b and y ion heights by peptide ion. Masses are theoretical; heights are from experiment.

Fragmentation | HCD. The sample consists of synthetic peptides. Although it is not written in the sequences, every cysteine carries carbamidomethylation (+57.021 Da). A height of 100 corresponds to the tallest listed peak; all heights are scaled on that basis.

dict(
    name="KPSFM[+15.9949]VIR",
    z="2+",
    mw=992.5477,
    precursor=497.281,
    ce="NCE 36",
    moz=[175.119, 226.155, 288.203, 387.271, 433.234, 534.307, 681.375, 768.407, 865.460],
    relInt=[63, 42, 12, 17, 54, 17, 33, 88, 100],
    assignment=["y1+", "b2+", "y2+", "y3+", "y7++", "y4+", "y5+", "y6+", "y7+"]
)

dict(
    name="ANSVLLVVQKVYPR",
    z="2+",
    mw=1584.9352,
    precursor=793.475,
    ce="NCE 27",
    moz=[272.172, 273.119, 372.188, 435.235, 485.272, 534.303, 551.343, 598.356, 607.885, 662.398, 697.424, 700.935, 757.956, 790.457, 889.525, 988.594, 1101.678, 1151.715, 1214.762, 1314.778],
    relInt=[29, 26, 27, 50, 31, 25, 6, 24, 35, 30, 11, 34, 8, 46, 100, 97, 84, 30, 68, 10],
    assignment=["y2+", "b3+", "b4+", "y3+", "b5+", "y4+", "y9++", "b6+", "y10++", "y5+", "b7+", "y12++", "y13++", "y6+", "y7+", "y8+", "y9+", "b11+", "y10+", "b12+"]
)

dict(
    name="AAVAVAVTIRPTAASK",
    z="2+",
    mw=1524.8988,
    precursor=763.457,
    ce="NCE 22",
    moz=[143.081, 147.113, 234.145, 242.150, 305.182, 313.187, 412.255, 483.293, 557.833, 574.320, 582.361, 607.367, 642.885, 683.409, 692.420, 730.421, 843.505, 944.552, 952.594, 1043.621, 1114.658, 1213.726, 1284.763, 1292.769, 1379.801],
    relInt=[5, 34, 22, 50, 9, 77, 54, 64, 23, 46, 31, 28, 52, 14, 32, 27, 28, 90, 37, 65, 100, 35, 15, 14, 12],
    assignment=["b2+", "y1+", "y2+", "b3+", "y3+", "b4+", "b5+", "b6+", "y11++", "y6+", "b7+", "y12++", "y13++", "b8+", "y14++", "y7+", "y8+", "y9+", "b10+", "y10+", "y11+", "y12+", "y13+", "b14+", "b15+"]
)

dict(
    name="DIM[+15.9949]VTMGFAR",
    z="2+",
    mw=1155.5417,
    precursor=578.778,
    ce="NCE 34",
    moz=[175.119, 229.118, 246.156, 376.154, 393.224, 450.246, 464.723, 475.222, 521.265, 576.270, 581.286, 682.334, 781.403, 928.438],
    relInt=[33, 33, 7, 58, 6, 35, 5, 4, 2, 2, 39, 100, 59, 19],
    assignment=["y1+", "b2+", "y2+", "b3+", "y3+", "y4+", "y8++", "b4+", "y9++", "b5+", "y5+", "y6+", "y7+", "y8+"]
)

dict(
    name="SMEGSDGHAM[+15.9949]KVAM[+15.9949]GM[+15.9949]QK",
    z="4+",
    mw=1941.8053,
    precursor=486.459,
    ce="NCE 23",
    moz=[219.080, 348.122, 446.211, 484.553, 513.564, 532.571, 571.772, 575.585, 619.265, 640.301, 668.812, 697.301, 726.326, 769.842, 798.352],
    relInt=[16, 3, 4, 1, 4, 41, 2, 100, 6, 1, 1, 3, 1, 1, 2],
    assignment=["b2+", "b3+", "y12+++", "y13+++", "y14+++", "y15+++", "y10++", "y16+++", "y17+++", "y11++", "y12++", "y6+", "y13++", "y14++", "y15++"]
)

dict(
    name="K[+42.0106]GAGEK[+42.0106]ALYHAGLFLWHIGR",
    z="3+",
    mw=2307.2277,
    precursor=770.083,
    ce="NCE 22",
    moz=[175.119, 228.134, 232.140, 299.171, 345.224, 482.283, 485.235, 570.296, 585.333, 634.325, 653.862, 655.341, 668.363, 690.867, 726.378, 735.394, 764.401, 781.447, 791.936, 820.943, 827.454, 912.507, 928.515, 977.028, 982.513, 1002.525, 1005.539, 1039.055, 1041.058, 1067.565, 1069.568, 1098.621, 1169.658],
    relInt=[3, 20, 7, 33, 3, 9, 10, 14, 3, 8, 12, 4, 17, 17, 8, 16, 100, 8, 49, 13, 20, 25, 12, 11, 8, 4, 54, 10, 33, 8, 27, 19, 9],
    assignment=["y1+", "b2+", "y2+", "b3+", "y3+", "y4+", "b5+", "b10++", "y10++", "b12++", "y11++", "b6+", "y5+", "b13++", "b7+", "y12++", "b14++", "y6+", "y13++", "b15++", "y14++", "y15++", "y7+", "y16++", "b17++", "b9+", "y17++", "b18++", "y18++", "b19++", "y19++", "y9+", "y10+"]
)

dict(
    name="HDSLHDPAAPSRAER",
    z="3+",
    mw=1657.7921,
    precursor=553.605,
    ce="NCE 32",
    moz=[175.119, 253.093, 340.125, 353.151, 437.196, 453.209, 477.759, 535.273, 590.268, 603.802, 660.344, 703.860, 705.295, 715.385, 761.374, 786.422, 954.512],
    relInt=[6, 19, 3, 2, 2, 8, 100, 4, 1, 8, 4, 22, 24, 1, 16, 1, 4],
    assignment=["y1+", "b2+", "b3+", "b6++", "b8++", "b4+", "y9++", "y10++", "b5+", "y11++", "y12++", "y13++", "b6+", "y6+", "y14++", "y7+", "y9+"]
)

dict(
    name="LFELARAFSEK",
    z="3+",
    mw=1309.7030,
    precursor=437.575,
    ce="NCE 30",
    moz=[147.113, 261.160, 276.155, 363.187, 369.201, 390.202, 404.719, 461.261, 510.256, 525.783, 581.293, 599.317, 737.394, 808.431, 921.515, 1050.558],
    relInt=[21, 9, 5, 8, 1, 2, 5, 23, 1, 89, 5, 100, 3, 11, 13, 3],
    assignment=["y1+", "b2+", "y2+", "y3+", "y6++", "b3+", "y7++", "y8++", "y4+", "y9++", "y5+", "y10++", "y6+", "y7+", "y8+", "y9+"]
)

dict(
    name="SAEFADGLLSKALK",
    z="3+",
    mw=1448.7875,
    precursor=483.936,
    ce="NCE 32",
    moz=[147.113, 159.076, 260.197, 273.684, 288.119, 330.226, 331.234, 386.768, 415.279, 435.187, 459.329, 472.792, 508.311, 546.361, 581.845, 646.366, 659.445, 681.885, 772.529, 829.551, 944.578, 1015.615, 1162.683],
    relInt=[28, 100, 13, 2, 24, 9, 18, 3, 31, 2, 12, 34, 55, 58, 43, 22, 79, 5, 12, 40, 50, 37, 2],
    assignment=["y1+", "b2+", "y2+", "y5++", "b3+", "y6++", "y3+", "y7++", "y8++", "b4+", "y4+", "y9++", "y10++", "y5+", "y11++", "y12++", "y6+", "y13++", "y7+", "y8+", "y9+", "y10+", "y11+"]
)

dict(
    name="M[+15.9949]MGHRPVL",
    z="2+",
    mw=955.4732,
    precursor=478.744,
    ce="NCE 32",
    moz=[132.102, 231.170, 279.083, 311.195, 315.136, 328.223, 336.105, 339.706, 363.662, 405.226, 413.197, 473.164, 484.324, 621.383, 629.265, 678.405, 809.445, 825.386],
    relInt=[7, 3, 11, 12, 3, 10, 7, 13, 4, 15, 13, 3, 22, 31, 9, 100, 25, 1],
    assignment=["y1+", "y2+", "b2+", "y5++", "b5++", "y3+", "b3+", "y6++", "b6++", "y7++", "b7++", "b4+", "y4+", "y5+", "b5+", "y6+", "y7+", "b7+"]
)